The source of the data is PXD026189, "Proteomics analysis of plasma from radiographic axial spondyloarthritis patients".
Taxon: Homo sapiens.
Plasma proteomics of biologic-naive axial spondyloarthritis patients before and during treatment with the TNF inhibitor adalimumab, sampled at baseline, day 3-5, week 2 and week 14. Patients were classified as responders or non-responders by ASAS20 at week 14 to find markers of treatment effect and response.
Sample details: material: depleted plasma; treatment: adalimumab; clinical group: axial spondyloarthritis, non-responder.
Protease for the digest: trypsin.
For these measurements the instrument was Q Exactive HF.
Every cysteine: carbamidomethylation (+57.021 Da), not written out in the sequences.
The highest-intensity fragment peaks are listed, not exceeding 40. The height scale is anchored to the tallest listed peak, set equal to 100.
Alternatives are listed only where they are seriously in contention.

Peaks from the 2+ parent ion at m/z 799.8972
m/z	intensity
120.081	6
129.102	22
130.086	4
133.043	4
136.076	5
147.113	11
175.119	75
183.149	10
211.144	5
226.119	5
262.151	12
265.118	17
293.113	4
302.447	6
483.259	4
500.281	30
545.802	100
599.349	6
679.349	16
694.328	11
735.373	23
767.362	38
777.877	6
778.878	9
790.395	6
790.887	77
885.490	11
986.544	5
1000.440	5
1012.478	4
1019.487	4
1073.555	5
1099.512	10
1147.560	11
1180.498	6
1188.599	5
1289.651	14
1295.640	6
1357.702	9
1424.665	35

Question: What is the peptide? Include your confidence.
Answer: Q(deam)YTDSTFRVPVER
Estimated probability: 0.99

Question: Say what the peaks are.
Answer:
| m/z | ion |
|---|---|
| 545.802 | y9²⁺ |
| 790.887 | precursor-H2O²⁺ |
| 175.119 | y1 |
| 1424.665 | b12 |
| 500.281 | y4 |
| 735.373 | y12²⁺ |
| 265.118 | a2 |
| 1289.651 | y11-NH3 |
| 885.490 | y7-NH3 |
| 1099.512 | b9 |
| 120.081 | Imm-F |
| 599.349 | y5 |
| 1295.640 | b11 |
| 136.076 | Imm-Y |
| 986.544 | y8-NH3 |
| 1000.440 | b8 |
| 1188.599 | y10-NH3 |
| 293.113 | b2 |
| 483.259 | y4-NH3 |

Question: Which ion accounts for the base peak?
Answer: For m/z 545.802, the assignment is y9²⁺: the last 9 residues (STFRVPVER), charge 2+.

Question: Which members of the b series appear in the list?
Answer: b2, b8, b9, b11 and b12.